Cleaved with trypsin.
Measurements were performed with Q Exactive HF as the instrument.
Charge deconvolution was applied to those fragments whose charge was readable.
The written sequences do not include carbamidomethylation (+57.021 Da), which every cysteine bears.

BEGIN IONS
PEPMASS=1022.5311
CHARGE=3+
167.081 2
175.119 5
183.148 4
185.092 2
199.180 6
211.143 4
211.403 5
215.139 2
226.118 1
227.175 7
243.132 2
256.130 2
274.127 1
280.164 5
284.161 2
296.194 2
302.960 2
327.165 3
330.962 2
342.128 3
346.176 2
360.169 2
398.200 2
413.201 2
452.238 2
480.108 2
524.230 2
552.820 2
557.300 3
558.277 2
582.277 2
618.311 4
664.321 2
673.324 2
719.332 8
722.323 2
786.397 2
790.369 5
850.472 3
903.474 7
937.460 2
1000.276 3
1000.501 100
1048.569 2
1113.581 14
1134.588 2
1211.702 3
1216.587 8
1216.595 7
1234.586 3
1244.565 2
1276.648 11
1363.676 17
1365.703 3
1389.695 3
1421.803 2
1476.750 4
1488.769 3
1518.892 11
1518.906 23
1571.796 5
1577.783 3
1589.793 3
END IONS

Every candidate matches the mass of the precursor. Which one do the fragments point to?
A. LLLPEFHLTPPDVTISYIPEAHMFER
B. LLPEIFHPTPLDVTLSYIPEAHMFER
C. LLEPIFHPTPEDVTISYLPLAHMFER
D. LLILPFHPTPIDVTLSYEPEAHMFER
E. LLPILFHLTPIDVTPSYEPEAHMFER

C, that is, LLEPIFHPTPEDVTISYLPLAHMFER. In terms of matched b and y ions, the counts are 10 for A, 10 for B, 18 for C, 9 for D and 8 for E.

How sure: 99%
Matched peaks:
y1	175.119
int(PI-CO)	183.148
a2	199.180
int(PI)	211.143
int(TI)	215.139
y3^2+	226.118
b2	227.175
int(LE)	243.132
int(PED)	342.128
y5^2+	360.169
y9^2+	557.300
y4	582.277
y5	719.332
b14-H2O^2+	786.397
y6	790.369
b7	850.472
y8	1000.501
b9	1048.569
y9	1113.581
y10	1276.648
y11	1363.676
b12	1389.695
y12	1476.750
b13	1488.769
b14-H2O	1571.796
b14	1589.793